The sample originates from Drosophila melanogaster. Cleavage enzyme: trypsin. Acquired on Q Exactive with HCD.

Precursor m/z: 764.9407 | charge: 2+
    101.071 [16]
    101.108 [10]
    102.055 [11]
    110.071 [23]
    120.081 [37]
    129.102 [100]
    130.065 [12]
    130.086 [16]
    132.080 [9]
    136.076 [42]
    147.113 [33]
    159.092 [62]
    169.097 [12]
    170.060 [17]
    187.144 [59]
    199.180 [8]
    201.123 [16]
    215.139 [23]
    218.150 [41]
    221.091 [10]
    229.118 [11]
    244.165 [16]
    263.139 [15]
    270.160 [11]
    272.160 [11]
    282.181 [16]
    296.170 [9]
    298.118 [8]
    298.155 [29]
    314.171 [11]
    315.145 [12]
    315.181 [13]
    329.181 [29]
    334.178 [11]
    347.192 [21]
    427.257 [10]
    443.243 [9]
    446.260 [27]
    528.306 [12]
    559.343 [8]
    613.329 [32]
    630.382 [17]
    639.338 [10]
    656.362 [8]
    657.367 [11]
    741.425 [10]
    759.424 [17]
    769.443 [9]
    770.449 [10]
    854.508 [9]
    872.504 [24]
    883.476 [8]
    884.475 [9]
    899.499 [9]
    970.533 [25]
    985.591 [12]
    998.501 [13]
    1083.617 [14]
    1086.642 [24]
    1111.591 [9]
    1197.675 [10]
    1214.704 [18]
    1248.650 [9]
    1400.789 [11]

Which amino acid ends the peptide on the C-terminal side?
Lysine, i.e. K.

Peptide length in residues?
Length: 13 residues.

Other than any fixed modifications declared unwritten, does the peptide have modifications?
Nope.

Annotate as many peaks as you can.
129.102 y1-H2O; 159.092 immonium W; 187.144 internal-TL-CO; 218.150 y2; 147.113 y1; 329.181 y3-H2O; 298.155 b2-NH3; 446.260 y4; 970.533 b8; 872.504 y8; 1086.642 y10; 215.139 internal-TL; 347.192 y3; 1214.704 y11; 630.382 y6; 759.424 y7; 201.123 y2-NH3; 130.086 y1-NH3; 101.071 immonium Q; 1083.617 b9; 315.181 b2; 315.145 internal-WQ; 985.591 y9; 1400.789 y12; 314.171 internal-IEA; 229.118 internal-VE; 102.055 immonium E; 657.367 b5; 1197.675 y11-NH3; 101.108 a1; 770.449 b6; 427.257 internal-LIEA; 443.243 b3; 899.499 b7; 854.508 y8-H2O; 559.343 y5; 656.362 b11 2+

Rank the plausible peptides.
{"KWQTLIEAIVEAK": "firm"}

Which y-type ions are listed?
y1, y2, y3, y4, y5, y6, y7, y8, y9, y10, y11 and y12.

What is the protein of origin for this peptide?
Small ribosomal subunit protein eS1 (RpS3A, P55830), residues 119 to 131.

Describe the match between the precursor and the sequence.
Theoretical m/z = 764.9403, thus error = +0.5 ppm.

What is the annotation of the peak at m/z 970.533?
Ion b8 is the peak at m/z 970.533: the first 8 residues (KWQTLIEA), charge 1+.